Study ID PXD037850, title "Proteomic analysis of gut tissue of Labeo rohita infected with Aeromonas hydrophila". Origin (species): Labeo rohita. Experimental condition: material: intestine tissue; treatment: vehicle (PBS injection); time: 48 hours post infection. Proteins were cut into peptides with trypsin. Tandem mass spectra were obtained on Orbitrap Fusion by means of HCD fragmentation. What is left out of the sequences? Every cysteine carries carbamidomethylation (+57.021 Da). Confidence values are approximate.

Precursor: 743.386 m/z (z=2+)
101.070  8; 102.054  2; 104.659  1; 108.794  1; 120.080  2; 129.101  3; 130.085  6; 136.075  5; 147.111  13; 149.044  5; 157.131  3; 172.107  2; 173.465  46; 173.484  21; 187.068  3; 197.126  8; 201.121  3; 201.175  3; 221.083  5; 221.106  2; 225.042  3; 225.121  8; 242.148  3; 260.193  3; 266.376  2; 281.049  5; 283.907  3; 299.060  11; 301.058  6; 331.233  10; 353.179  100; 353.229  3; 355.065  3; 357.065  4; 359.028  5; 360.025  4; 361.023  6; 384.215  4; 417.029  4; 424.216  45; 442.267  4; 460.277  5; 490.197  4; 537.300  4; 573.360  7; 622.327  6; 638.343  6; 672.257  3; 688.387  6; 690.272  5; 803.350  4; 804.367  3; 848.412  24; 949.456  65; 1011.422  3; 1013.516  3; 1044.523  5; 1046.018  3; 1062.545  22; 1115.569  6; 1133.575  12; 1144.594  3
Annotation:
353.179 → b(3)
949.456 → y(8)
424.216 → b(4)
848.412 → y(7)
1062.545 → y(9)
147.111 → y(1)
1133.575 → y(10)
331.233 → y(3)
225.121 → b(2)
101.070 → imm(Q)
197.126 → a(2)
573.360 → y(5)
688.387 → y(6)
638.343 → b(6)
130.085 → y(1)-NH3
622.327 → y(11)-H2O²⁺
1115.569 → y(10)-H2O
460.277 → y(4)
1044.523 → y(9)-H2O
442.267 → y(4)-H2O
537.300 → b(5)
242.148 → LQ internal
260.193 → y(2)
129.101 → y(1)-H2O
102.054 → imm(E)
Rank 1: [Gln->pyro-Glu]-QLQALTCDLEALK
Confidence in the match: 99%
Runners-up: -
Mods: cyclisation to pyroglutamate on the N-terminus
Chemical formula: C64H108N16O22S
Cleavages seen: 11 of 12
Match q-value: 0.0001
Stretches of unproven order: Q1-L2